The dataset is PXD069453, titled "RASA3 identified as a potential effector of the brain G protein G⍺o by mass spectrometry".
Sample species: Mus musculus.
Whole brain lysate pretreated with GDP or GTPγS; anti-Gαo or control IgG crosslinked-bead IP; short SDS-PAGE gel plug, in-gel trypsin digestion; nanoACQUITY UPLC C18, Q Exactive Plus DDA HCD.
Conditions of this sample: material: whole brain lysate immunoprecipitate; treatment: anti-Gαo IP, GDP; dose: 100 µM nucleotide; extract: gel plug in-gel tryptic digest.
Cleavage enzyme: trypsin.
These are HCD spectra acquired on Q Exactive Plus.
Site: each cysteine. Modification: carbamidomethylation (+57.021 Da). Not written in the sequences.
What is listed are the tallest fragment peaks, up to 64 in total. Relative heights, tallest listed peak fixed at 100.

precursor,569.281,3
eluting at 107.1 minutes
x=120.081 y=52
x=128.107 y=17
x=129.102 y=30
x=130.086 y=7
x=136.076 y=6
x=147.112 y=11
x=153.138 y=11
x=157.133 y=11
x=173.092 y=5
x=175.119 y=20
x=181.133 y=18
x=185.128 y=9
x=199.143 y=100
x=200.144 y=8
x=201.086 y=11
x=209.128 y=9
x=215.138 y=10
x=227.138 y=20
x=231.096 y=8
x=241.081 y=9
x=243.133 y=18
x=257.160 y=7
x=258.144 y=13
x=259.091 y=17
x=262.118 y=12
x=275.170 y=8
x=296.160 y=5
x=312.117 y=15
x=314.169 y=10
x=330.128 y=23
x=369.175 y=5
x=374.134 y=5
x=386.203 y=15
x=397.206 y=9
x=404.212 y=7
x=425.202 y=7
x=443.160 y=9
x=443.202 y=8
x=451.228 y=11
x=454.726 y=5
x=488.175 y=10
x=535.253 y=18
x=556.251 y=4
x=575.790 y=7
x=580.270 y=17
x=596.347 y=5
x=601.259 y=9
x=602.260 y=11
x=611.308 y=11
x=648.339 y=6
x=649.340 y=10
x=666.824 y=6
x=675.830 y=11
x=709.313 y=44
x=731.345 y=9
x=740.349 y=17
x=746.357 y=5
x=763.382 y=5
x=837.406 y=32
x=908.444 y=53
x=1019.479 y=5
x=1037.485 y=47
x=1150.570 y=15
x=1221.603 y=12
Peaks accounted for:
175.119  y1
451.228  y3
580.270  y4
709.313  y5
837.406  y6
908.444  y7
454.726  y7++
1037.485  y8
1150.570  y9
575.790  y9++
1221.603  y10
611.308  y10++
675.830  y11++
740.349  y12++
227.138  b2
1019.479  y8-H2O
666.824  y11-H2O++
731.345  y12-H2O++
209.128  b2-H2O
199.143  a2
157.133  int AL-CO
173.092  int EA-CO
185.128  int AL
201.086  int EA
215.138  int LE-CO
231.096  int EE-CO
241.081  int EE-H2O
243.133  int LE
258.144  int KE
259.091  int EE
296.160  int EAL-H2O
312.117  int EEA-H2O
314.169  int EAL
330.128  int EEA
120.081  immonium F
Sequences that fit: {"[Acetyl]-ALEEALEAKEEFER": "75%"}